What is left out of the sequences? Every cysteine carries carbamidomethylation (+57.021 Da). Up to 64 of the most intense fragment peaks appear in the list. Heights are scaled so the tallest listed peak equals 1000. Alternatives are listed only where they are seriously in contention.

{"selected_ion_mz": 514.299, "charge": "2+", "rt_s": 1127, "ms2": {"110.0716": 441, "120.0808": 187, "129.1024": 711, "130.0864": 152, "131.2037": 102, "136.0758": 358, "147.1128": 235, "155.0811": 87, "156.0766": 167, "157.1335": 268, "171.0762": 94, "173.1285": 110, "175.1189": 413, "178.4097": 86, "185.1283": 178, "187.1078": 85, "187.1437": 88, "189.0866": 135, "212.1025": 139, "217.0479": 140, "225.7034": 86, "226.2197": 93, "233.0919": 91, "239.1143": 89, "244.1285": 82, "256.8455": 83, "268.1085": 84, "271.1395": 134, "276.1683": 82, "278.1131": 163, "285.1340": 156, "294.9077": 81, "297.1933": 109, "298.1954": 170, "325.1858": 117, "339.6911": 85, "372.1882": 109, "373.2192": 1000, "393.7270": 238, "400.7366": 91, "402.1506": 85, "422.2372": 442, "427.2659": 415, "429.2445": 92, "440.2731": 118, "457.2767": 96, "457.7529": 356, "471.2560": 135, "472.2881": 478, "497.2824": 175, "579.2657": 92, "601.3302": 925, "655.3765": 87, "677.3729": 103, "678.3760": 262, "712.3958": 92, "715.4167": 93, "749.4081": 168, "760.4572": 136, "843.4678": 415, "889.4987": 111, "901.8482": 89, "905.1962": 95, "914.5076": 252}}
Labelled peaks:
157.13	a2
175.12	y1
185.13	b2
276.17	y2
372.19	internal-K(+114.04)E
373.22	y3
422.24	y6^2
427.27	b3
457.75	y7^2
471.26	internal-K(+114.04)EV
472.29	y4
601.33	y5
655.38	b5
843.47	y6
914.51	y7
Call: LAK(+114.04)EVPTR [confident]
Intensity explained: 44%
Source protein: Phosphatidylinositol 4-kinase (A0A0F7SI89)
Residues: 833-840

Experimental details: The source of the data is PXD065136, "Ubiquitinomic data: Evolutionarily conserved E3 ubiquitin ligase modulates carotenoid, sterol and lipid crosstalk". The biological source of the sample is Phaffia rhodozyma. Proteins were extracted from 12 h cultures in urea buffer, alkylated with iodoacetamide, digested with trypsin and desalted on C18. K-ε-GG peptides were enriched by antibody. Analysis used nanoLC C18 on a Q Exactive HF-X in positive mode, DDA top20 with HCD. The sample: strain: CBS 6938; genotype: wild type; material: cells; time: 12 h culture; extract: K-ε-GG ubiquitin remnant peptide enrichment. Enzymatic digestion was performed using trypsin. How were the spectra acquired? On Q Exactive HF-X, using HCD.